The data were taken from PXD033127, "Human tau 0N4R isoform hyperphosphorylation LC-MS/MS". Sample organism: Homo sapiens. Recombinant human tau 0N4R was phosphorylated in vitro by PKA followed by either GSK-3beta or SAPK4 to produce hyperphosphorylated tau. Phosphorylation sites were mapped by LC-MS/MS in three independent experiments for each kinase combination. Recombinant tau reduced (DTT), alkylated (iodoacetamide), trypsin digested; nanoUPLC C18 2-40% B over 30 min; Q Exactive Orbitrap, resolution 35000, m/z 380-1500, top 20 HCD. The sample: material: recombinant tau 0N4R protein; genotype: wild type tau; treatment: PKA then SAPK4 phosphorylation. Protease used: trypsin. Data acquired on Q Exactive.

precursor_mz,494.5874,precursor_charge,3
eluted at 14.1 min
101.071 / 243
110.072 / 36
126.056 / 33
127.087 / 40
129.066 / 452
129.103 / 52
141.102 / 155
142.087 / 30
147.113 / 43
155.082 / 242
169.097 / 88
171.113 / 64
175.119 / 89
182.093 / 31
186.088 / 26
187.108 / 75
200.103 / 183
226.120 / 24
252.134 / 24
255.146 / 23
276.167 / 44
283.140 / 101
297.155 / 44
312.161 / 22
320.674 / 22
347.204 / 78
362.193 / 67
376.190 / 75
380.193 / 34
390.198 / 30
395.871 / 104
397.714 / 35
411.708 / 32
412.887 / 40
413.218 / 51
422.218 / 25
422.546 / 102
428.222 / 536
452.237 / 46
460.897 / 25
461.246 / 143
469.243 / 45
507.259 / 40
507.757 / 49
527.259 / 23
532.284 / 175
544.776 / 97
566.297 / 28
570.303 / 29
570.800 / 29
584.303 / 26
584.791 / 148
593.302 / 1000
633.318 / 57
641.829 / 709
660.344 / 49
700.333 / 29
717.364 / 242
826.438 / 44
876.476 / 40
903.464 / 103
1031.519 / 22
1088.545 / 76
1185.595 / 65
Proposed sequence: GAAPPGQK[Carboxymethyl]GQANATR (0.75); something else (0.25)
Peak labels:
a2: 101.071
PG-CO internal: 127.087
b2: 129.066
AP-CO internal: 141.102
PG internal: 155.082
AP internal: 169.097
y1: 175.119
b3-H2O: 182.093
GQ internal: 186.088
b3: 200.103
PPG internal: 252.134
y2: 276.167
PGQ internal: 283.140
b4: 297.155
y3: 347.204
PPGQ internal: 380.193
b9²⁺: 411.708
y12³⁺: 428.222
y8²⁺: 452.237
y4: 461.246
PGQK[Carboxymethyl] internal: 469.243
y9-H2O²⁺: 507.259
y9-NH3²⁺: 507.757
y5: 532.284
y10²⁺: 544.776
PPGQK[Carboxymethyl] internal: 566.297
y11-H2O²⁺: 584.303
y11-NH3²⁺: 584.791
y11²⁺: 593.302
y12-NH3²⁺: 633.318
y12²⁺: 641.829
y6: 660.344
y7-NH3: 700.333
y7: 717.364
y8: 903.464
y9: 1031.519
y10: 1088.545
y11: 1185.595